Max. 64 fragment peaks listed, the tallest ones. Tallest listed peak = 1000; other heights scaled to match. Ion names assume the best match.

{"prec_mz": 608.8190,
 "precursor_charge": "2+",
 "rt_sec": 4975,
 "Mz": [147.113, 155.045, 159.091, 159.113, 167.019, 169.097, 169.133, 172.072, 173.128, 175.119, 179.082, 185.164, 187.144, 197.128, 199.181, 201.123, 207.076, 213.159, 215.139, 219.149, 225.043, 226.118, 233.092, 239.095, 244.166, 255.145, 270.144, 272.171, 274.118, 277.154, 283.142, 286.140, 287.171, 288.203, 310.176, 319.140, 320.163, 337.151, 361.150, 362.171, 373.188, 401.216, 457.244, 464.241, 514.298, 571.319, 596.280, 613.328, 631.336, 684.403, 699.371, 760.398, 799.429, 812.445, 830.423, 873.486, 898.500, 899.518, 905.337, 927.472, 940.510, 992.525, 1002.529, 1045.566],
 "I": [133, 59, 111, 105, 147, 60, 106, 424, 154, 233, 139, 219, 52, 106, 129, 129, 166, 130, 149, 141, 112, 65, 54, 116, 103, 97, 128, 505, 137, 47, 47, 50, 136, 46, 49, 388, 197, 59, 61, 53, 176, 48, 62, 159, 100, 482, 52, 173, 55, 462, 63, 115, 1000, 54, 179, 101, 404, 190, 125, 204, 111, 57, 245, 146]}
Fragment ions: {"155.045": "b2-NH3", "172.072": "b2", "175.119": "y1", "255.145": "y2-NH3", "272.171": "y2", "286.140": "internal DLG", "319.140": "b3", "362.171": "internal FVD", "401.216": "y3", "514.298": "y4", "571.319": "y5", "684.403": "y6", "799.429": "y7", "898.500": "y8", "1045.566": "y9"}
Proposed sequence: GNFVDLGLEPR 99%
Modified residues: none; Molecular formula: C54H85N15O17; Precursor mass error: -1.1 ppm; Explained intensity: 44%; Cleavages seen: 9 of 10; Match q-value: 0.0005; Source protein: RNA helicase (Ddx28, D4A7Q5); Residues: 135-145

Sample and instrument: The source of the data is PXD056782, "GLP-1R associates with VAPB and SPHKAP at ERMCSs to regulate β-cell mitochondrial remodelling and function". Origin (species): Rattus norvegicus. Conditions of this sample: material: beta cell line (insulinoma cells); extract: anti-FLAG co-immunoprecipitate, on-bead tryptic digest. Proteolytic enzyme: trypsin. The measurements used Q Exactive as the mass spectrometer and HCD for fragmentation.